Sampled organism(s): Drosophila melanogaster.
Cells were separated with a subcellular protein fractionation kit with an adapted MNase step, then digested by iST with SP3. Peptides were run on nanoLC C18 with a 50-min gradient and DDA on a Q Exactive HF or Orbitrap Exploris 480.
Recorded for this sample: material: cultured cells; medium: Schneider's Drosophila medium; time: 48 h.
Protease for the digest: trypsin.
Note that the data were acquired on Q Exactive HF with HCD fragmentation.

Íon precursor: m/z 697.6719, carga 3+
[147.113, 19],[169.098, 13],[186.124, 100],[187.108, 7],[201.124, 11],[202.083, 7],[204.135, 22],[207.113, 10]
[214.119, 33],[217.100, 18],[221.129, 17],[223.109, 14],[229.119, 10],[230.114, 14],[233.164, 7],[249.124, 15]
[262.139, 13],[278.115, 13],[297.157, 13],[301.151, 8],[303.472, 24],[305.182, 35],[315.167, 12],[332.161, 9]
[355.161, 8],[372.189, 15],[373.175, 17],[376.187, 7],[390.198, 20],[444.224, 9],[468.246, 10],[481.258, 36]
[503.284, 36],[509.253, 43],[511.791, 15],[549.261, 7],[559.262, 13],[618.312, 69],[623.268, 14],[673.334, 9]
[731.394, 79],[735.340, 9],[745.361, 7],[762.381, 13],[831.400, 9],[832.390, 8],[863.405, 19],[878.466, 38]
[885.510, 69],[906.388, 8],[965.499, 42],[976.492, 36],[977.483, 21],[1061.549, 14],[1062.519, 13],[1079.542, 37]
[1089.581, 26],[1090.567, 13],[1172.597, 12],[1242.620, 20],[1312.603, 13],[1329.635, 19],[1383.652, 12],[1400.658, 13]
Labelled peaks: 147.11 is y1 +K; 262.14 is y2 +D; 390.20 is y3 +Q; 503.28 is y4 +L; 618.31 is y5 +D; 731.39 is y6 +I; 878.47 is y7 +F; 965.50 is y8 +S; 1079.54 is y9 +N; 1242.62 is y10 +Y; 1329.64 is y11 +S; 1400.66 is y12 +A; 214.12 is b2 +NV; 315.17 is b3 +T; 762.38 is b7; 372.19 is y3-H2O; 373.18 is y3-NH3; 1062.52 is y9-NH3; 1312.60 is y11-NH3; 1383.65 is y12-NH3; 297.16 is b3-H2O; 444.22 is b4-H2O; 673.33 is b6-H2O; 745.36 is b7-NH3; 831.40 is b8-H2O; 832.39 is b8-NH3; 186.12 is a2; 201.12 is int VT; 202.08 is int NS; 221.13 is int TF-CO; 229.12 is int ID; 230.11 is int TQ; 249.12 is int TF; 278.12 is int YN; 301.15 is int TQA; 376.19 is int FID
Matches:
* NVTFTQASYNSFIDLQDK	0.99
Modified residues: none
Molecular formula: C93H139N23O32
Mass error: -0.8 ppm
Protein's organism: Drosophila melanogaster
Observed mass: 2089.994 Da
Stretches of unproven order: N1-V2, F4-Q6